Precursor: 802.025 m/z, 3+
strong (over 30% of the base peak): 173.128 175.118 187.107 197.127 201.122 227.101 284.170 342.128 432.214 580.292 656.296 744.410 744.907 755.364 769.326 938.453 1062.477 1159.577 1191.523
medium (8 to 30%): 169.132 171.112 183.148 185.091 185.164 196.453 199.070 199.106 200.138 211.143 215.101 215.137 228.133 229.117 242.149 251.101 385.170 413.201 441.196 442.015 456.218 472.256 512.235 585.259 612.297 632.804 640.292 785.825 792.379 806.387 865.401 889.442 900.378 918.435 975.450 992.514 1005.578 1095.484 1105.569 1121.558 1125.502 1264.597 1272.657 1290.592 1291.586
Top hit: DVPEDVAQEMVESGYVAEGDHK (confidence 0.99)
Modified residues: none; Theoretical neutral mass: 2403.0536 Da; Intensity explained: 37%; Cleavages seen: 12 of 21; From protein: non-specific serine/threonine protein kinase (A0A671VU21); Organism: Sparus aurata; Neutral mass: 2403.053 Da; Residues the ladder does not order: D1-V2, P3-E4, D5-M10, G19-D20, H21-K22
Explained peaks: a2 = 187.107, b2 = 215.101, y2 = 284.170, internal PED = 342.128, a4 = 413.201, b4 = 441.196, y4 = 456.218, internal PEDVA = 512.235, y5 = 585.259, internal PEDVAQ = 640.292, y6 = 656.296, y7 = 755.364, y8 = 918.435, y9 = 975.450, y10 = 1062.477, y20++ = 1095.484, y11 = 1191.523, y12 = 1290.592, y12 isotope = 1291.586

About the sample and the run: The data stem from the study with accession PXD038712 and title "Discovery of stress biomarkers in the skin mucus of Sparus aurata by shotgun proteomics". The analysed material came from Sparus aurata. Conditions of this sample: material: skin mucus; treatment: hypoxia. Enzymatic digestion was performed using trypsin. The measurements were made on Q Exactive.